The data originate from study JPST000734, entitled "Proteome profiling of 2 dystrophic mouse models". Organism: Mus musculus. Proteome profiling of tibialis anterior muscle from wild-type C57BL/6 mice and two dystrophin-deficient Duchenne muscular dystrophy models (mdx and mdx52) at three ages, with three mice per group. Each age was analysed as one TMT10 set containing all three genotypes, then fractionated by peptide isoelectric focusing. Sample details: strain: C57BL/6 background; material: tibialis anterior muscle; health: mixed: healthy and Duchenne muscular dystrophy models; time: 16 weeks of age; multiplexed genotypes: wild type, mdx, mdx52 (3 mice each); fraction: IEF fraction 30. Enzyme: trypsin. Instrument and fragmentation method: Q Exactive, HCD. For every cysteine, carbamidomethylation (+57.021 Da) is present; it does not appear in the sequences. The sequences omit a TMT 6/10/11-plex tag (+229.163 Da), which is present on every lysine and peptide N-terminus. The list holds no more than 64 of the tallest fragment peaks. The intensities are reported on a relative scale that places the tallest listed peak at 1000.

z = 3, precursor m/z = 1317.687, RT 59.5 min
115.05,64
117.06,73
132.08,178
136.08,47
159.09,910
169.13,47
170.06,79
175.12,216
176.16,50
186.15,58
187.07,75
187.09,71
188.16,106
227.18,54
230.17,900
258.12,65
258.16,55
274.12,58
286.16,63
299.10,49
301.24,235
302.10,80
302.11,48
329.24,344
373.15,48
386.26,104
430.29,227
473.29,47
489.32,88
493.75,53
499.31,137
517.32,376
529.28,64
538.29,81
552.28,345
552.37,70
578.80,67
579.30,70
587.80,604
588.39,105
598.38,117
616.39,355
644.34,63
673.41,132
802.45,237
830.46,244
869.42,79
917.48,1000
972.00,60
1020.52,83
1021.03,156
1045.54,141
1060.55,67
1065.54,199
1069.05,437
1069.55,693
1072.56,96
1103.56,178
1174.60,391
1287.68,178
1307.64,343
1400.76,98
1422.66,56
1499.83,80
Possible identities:
1. VTSVGEDWAILVWEPPKYDGGQPVTGYLMER, probability 0.99
Mods: only the fixed ones
Theoretical neutral mass: 3950.0330 Da
Intensity explained: 78%
Backbone bonds with an ion: 20 of 30
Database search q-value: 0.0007
Residues the ladder does not order: W13-E14, K17-Y18, G20-Q22, P23-V24, T25-E30
Annotated peaks:
  175.12 y1 +R
  869.42 y7
  1065.54 y9 +PV
  1307.64 y12 +GGQ
  1422.66 y13 +D
  972.00 y15++ +KY
  1020.52 y16++ +P
  1069.05 y17++ +P
  329.24 b1 +V
  430.29 b2 +T
  517.32 b3 +S
  616.39 b4 +V
  673.41 b5 +G
  802.45 b6 +E
  917.48 b7 +D
  1103.56 b8 +W
  1174.60 b9 +A
  1287.68 b10 +I
  1400.76 b11 +L
  1499.83 b12 +V
  286.16 y2-H2O
  1060.55 y17-NH3++
  499.31 b3-H2O
  598.38 b4-H2O
  301.24 a1
  489.32 a3
  588.39 a4
  187.07 internal-GE
  227.18 internal-IL
  258.12 internal-WA
  274.12 internal-DW-CO
  302.10 internal-GED
  302.11 internal-DW
  373.15 internal-DWA
  552.37 internal-PPK
  830.46 internal-PPKYD
  136.08 immonium Y
  159.09 immonium W
  230.17 intact tag
  1021.03 y16++ M+1
  1069.55 y17++ M+1